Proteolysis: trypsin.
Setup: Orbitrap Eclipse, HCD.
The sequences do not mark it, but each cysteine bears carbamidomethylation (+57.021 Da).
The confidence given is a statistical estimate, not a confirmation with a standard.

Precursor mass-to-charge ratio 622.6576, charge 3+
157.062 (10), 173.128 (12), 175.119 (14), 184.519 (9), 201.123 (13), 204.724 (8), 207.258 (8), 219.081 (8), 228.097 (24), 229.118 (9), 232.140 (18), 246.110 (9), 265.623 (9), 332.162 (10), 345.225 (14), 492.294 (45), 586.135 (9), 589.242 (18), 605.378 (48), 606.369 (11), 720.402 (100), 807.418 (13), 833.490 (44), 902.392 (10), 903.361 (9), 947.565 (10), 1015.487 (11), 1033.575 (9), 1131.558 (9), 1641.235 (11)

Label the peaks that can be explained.
175.119 → y1
232.140 → y2
345.225 → y3
492.294 → y4
605.378 → y5
720.402 → y6
833.490 → y7
246.110 → b3
589.242 → b6
157.062 → b2-18
228.097 → b3-18
902.392 → b9-18
173.128 → SI-28 internal
201.123 → SI internal
229.118 → LD internal
332.162 → PFS internal

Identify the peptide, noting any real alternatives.
SSALDDPFSILDLFLGR
Certainty: 99%

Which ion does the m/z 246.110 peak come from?
The annotation at m/z 246.110 is b3, which stands for the first 3 residues (SSA), charge 1+.